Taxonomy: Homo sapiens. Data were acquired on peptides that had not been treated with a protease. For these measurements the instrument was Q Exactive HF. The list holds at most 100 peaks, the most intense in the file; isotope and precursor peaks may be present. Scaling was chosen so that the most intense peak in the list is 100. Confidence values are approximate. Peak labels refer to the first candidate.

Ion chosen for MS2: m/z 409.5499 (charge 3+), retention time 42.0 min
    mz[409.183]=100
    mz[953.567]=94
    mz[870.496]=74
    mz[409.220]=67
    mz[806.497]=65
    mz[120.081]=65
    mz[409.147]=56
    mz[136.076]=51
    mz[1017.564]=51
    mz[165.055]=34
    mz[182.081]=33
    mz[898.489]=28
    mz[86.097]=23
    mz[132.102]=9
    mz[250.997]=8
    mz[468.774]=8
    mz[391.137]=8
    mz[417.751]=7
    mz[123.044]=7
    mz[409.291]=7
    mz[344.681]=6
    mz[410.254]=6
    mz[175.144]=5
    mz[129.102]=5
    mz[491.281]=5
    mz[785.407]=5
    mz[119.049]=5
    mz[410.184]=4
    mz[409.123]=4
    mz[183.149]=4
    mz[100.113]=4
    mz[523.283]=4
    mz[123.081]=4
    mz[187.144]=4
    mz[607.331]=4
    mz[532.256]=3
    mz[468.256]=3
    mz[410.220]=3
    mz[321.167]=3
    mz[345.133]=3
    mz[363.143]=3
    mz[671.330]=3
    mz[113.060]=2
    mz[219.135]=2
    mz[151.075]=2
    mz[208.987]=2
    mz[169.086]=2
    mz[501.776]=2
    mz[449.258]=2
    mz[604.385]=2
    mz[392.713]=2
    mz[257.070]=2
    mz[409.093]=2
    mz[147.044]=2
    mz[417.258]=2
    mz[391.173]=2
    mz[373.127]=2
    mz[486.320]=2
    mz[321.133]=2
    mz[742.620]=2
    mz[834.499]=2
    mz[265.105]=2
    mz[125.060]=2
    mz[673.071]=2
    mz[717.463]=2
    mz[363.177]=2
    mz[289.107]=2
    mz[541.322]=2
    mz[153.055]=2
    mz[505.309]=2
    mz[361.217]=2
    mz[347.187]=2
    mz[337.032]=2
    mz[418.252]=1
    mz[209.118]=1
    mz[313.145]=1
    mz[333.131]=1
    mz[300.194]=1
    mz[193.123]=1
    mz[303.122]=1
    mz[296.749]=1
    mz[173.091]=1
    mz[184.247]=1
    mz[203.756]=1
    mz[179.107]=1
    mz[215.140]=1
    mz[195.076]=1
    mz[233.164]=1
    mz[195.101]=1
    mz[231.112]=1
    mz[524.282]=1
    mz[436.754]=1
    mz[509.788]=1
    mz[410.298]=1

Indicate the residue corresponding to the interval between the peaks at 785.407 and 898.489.
Measured gap 113.082 versus residue mass 113.084: a match to leucine or isoleucine (L/I).

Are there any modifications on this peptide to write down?
Modified: yes (oxidation on M3).

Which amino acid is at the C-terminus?
Y, that is, tyrosine.

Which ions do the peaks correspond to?
182.081 is y1 | 209.118 is b3^2+ | 532.256 is b4 | 344.681 is b5^2+ | 785.407 is b6 | 898.489 is b7 | 523.283 is b8^2+ | 468.256 is b4-CH4SO | 671.330 is b5-NH3 | 834.499 is b7-CH4SO | 870.496 is a7 | 86.097 is imm. L/I | 120.081 is imm. F | 136.076 is imm. Y

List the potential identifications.
1. RLM(+15.99)DRPIFY (confidence 99%)

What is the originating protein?
N-acetylgalactosamine-6-sulfatase (GALNS, P34059), residues 376 to 384.